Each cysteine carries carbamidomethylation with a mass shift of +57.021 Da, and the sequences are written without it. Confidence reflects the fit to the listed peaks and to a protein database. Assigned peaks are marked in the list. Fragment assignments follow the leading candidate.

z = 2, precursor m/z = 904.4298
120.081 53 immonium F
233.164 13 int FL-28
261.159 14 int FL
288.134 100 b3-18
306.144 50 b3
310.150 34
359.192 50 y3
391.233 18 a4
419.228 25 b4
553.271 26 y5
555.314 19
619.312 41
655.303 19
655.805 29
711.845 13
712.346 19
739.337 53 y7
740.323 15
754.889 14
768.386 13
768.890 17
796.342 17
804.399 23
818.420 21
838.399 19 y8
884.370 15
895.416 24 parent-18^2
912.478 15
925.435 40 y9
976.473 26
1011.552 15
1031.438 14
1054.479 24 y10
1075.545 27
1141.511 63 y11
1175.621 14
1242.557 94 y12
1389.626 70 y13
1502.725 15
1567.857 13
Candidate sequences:
#1 GTFLFTSESVGEGHPDK (very strong)
Modified residues: none
Formula: C80H118N20O28
Mass error: +1.4 ppm
Intensity explained: 62%
Bonds covered: 10 of 16
From protein: S-adenosylmethionine synthase isoform type-2 (MAT2A, P31153)
Protein positions: 16-32
Organism: Homo sapiens
Observed mass: 1806.845 Da
Residues whose order the peaks leave open: G1-F3, G11-E12, G13-H14, P15-K17
Likely interfering peptide: TAHLDEEVNKGDILVVATGQPEM(ox)VK, 3+, precursor 903.80. Ions: 310.150 b3; 619.312 y5; 796.342 b7; 976.473 y9; 1075.545 y10

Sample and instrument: Sample from Homo sapiens. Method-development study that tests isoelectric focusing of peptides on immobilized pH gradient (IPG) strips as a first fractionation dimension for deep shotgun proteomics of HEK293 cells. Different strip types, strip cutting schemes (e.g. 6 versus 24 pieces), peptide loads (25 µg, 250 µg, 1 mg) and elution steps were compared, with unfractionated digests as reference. Recorded for this sample: run type: fraction series; strain: HEK293; material: cells; fraction: 06. Fragmentation by HCD.